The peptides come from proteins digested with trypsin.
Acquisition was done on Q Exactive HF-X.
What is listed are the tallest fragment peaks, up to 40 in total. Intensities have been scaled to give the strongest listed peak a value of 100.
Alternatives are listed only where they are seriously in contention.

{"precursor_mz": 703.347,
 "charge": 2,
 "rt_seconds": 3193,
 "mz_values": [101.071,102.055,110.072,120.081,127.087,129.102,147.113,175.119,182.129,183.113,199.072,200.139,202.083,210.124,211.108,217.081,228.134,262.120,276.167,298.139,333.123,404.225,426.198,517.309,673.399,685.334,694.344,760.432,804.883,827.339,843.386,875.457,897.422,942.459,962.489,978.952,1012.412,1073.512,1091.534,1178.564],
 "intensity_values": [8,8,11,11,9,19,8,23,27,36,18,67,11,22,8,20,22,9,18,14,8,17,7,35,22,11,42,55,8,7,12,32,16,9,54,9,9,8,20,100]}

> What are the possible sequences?
QVSESDSGVLQTR (confidence 99%)

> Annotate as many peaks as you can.
* 175.119 = y1+
* 276.167 = y2+
* 404.225 = y3+
* 517.309 = y4+
* 673.399 = y6+
* 760.432 = y7+
* 875.457 = y8+
* 962.489 = y9+
* 1091.534 = y10+
* 1178.564 = y11+
* 228.134 = b2+
* 1073.512 = y10-H2O+
* 210.124 = b2-H2O+
* 211.108 = b2-NH3+
* 298.139 = b3-NH3+
* 426.198 = b4-H2O+
* 101.071 = a1+
* 200.139 = a2+
* 694.344 = prec-H2O++
* 199.072 = internal SE-H2O
* 217.081 = internal SE
* 102.055 = immonium E

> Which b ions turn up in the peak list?
b2.

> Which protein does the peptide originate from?
Ubiquitin-like-conjugating enzyme ATG3 (DPMN_142041, A0A9D4GAJ9, Dreissena polymorpha), residues 185 to 197.

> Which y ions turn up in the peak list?
y1, y2, y3, y4, y6, y7, y8, y9, y10 and y11.

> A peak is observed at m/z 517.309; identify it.
m/z 517.309 is identified as y4+, representing the last 4 residues (LQTR), charge 1+.